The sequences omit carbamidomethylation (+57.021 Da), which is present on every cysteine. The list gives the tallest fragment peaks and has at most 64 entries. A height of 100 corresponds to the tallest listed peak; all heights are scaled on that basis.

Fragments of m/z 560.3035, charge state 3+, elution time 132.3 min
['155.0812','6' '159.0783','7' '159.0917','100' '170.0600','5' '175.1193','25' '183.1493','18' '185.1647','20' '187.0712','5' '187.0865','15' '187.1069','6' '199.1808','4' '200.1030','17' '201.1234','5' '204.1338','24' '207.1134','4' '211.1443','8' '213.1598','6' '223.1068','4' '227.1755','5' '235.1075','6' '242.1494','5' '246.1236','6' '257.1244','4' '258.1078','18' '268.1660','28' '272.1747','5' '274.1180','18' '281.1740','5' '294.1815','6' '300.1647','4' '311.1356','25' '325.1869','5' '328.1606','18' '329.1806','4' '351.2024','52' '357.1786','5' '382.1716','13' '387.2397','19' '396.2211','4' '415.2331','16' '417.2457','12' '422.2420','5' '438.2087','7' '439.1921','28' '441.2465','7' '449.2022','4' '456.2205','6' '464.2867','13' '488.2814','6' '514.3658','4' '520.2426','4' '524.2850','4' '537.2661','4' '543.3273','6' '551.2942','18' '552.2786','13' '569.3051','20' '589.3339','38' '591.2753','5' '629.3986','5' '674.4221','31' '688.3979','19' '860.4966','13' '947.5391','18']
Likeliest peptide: QAQAGIYSWLPLGFK
Assignment confidence: near certain
Not ruled out: none
Mods: none | Chemical formula: C81H119N19O20 | Calculated mass: 1677.8879 Da | Mass error: +0.5 ppm | Bonds covered: 11 of 14 | Protein: Proline--tRNA ligase (proS, Q5LUD3) | Residues: 34-48 | Taxon: Ruegeria pomeroyi
Peak assignments:
- 294.1815: y2 +FK
- 351.2024: y3 +G
- 464.2867: y4 +L
- 281.1740: y5++ +P
- 674.4221: y6 +L
- 860.4966: y7 +W
- 947.5391: y8 +S
- 200.1030: b2 +QA
- 328.1606: b3 +Q
- 456.2205: b5 +AG
- 569.3051: b6 +I
- 422.2420: y7-NH3++
- 311.1356: b3-NH3
- 382.1716: b4-NH3
- 438.2087: b5-H2O
- 439.1921: b5-NH3
- 551.2942: b6-H2O
- 552.2786: b6-NH3
- 300.1647: a3
- 183.1493: LP-CO internal
- 211.1443: LP internal
- 242.1494: AGI internal
- 246.1236: SW-CO internal
- 257.1244: QAG internal
- 268.1660: PLG internal
- 274.1180: SW internal
- 415.2331: PLGF internal
- 159.0917: immonium W

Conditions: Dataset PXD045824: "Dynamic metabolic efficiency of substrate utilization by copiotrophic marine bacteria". The study's record names Alteromonas macleodii and Ruegeria pomeroyi DSS-3. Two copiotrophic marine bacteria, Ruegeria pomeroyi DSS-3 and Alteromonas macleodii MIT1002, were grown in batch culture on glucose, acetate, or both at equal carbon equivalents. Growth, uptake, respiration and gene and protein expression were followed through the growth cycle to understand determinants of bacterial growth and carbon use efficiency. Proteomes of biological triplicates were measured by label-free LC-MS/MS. Recorded for this sample: strain: DSS-3; material: cells; medium: acetate. Digested with trypsin. The mass spectrometer used for acquisition was Orbitrap Fusion.